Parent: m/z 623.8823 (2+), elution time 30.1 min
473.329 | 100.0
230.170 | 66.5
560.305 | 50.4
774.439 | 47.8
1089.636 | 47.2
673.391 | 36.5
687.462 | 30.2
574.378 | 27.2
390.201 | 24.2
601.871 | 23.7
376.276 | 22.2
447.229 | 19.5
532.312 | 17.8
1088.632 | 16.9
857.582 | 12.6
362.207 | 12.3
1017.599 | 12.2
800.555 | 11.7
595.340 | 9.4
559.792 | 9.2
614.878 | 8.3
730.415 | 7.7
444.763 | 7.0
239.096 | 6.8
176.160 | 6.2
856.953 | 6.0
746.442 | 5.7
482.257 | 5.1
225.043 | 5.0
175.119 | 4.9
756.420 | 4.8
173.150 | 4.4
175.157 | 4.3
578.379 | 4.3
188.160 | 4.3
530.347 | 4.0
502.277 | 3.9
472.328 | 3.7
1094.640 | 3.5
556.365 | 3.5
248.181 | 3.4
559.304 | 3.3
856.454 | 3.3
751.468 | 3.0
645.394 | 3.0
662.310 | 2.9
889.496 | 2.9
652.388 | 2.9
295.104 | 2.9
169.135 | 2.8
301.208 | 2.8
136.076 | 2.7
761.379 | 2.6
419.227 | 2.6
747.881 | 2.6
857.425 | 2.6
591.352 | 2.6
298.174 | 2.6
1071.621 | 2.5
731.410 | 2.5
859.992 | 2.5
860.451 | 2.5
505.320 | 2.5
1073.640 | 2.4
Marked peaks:
  376.276 y1
  473.329 y2
  574.378 y3
  687.462 y4
  390.201 b1
  560.305 b3
  673.391 b4
  774.439 b5
  556.365 y3-H2O
  362.207 a1
  419.227 a2
  532.312 a3
  645.394 a4
  746.442 a5
  614.878 precursor-H2O 2+
  230.170 whole tag
Potential peptides:
1) (+229.16)-C(+57.02)GILTPK(+229.16) 99%
Monoisotopic mass: 1245.7521 Da
Backbone bonds with an ion: 5 of 6
From protein: Plasma membrane calcium-transporting ATPase 4 (Atp2b4, Q6Q477)
Residues the ladder does not order: G2-I3

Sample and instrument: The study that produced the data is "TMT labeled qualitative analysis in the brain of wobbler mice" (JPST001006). The sample was sourced from Mus musculus. Brain proteins digested, TMT-labelled, pooled, high-pH reversed-phase fractionated; LC-MS/MS on Q Exactive. The sample was digested using trypsin. Mass spectrometer used: Q Exactive.